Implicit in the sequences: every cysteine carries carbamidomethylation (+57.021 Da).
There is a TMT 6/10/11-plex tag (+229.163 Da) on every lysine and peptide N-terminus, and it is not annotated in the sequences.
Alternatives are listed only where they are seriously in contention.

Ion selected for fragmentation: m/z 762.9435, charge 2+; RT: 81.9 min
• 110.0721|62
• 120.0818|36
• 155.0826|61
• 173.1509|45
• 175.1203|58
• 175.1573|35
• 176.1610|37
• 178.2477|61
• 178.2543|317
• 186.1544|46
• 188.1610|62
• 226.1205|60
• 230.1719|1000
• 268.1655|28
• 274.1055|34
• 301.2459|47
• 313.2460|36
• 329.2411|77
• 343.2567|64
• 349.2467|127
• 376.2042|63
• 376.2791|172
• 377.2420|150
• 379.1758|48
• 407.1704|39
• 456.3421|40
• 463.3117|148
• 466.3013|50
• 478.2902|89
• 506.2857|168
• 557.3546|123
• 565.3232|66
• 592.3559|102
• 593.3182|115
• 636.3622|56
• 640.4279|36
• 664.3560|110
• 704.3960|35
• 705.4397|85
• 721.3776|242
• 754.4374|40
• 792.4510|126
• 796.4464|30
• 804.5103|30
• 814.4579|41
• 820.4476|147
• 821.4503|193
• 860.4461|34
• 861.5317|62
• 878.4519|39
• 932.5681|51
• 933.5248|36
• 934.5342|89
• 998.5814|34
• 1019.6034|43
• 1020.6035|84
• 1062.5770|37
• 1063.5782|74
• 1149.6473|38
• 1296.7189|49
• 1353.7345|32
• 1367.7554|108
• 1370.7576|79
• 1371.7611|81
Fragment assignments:
120.08 imm F
230.17 tag ion
349.25 a1
376.28 y1
377.24 b1
463.31 y2
478.29 a2
506.29 b2
565.32 a3
592.36 y3
593.32 b3
636.36 a4
664.36 b4
705.44 y4
721.38 b5
754.44 precursor-17^2
792.45 a6
804.51 y5
820.45 b6
861.53 y6
932.57 y7
933.52 b7
1019.60 y8
1062.58 b8
Peptide matches:
1. FESAGVIESK (99%)
Molecular formula: C63[13C]8H115N13[15N]2O21
Error: +8.1 ppm
Matched intensity: 56%
Bonds covered: 9 of 9
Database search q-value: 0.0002
Protein: Global transcriptional regulator CodY (codY, B8FRG7)
Species: Desulfitobacterium hafniense
Observed mass: 1523.872 Da

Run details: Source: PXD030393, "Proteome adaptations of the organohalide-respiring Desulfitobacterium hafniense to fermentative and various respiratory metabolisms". Organism(s): Desulfitobacterium hafniense DCB-2. The proteins had been digested by trypsin. Fragmentation by HCD; spectra measured on Orbitrap Fusion Lumos.